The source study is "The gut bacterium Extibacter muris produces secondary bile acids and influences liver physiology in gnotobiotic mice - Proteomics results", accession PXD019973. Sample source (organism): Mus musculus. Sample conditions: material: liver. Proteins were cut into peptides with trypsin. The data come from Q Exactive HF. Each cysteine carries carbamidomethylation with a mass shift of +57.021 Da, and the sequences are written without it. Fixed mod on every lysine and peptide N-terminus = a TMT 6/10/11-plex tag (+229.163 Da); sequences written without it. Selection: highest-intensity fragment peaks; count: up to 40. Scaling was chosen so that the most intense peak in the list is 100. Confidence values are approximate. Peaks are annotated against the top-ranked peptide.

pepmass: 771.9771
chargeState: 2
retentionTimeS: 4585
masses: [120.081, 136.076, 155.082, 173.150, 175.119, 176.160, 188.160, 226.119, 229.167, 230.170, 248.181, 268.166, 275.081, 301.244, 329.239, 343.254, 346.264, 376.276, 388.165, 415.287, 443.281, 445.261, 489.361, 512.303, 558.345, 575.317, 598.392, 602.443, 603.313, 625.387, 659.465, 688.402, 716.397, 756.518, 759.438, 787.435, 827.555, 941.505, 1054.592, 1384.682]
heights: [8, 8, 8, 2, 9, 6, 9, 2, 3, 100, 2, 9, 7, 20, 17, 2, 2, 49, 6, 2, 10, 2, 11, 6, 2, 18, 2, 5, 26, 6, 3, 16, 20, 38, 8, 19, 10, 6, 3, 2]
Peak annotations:
int(PG) 155.082
int(APG) 226.119
tag ion 230.170
int(PGL) 268.166
int(NC) 275.081
a1 301.244
b1 329.239
y1 376.276
int(NCL) 388.165
a2 415.287
b2 443.281
y2 489.361
a3 575.317
y3 602.443
b3 603.313
y4 659.465
a4 688.402
b4 716.397
y5 756.518
a5 759.438
b5 787.435
y6 827.555
b7 941.505
b8 1054.592
Possible sequences:
* VNCLAPGLIK | 99%
Modified residues: only the fixed ones | Calculated mass: 1541.9369 Da | Precursor mass error: +1.8 ppm | Explained intensity: 85% | Protein's organism: Mus musculus | Neutral mass: 1541.940 Da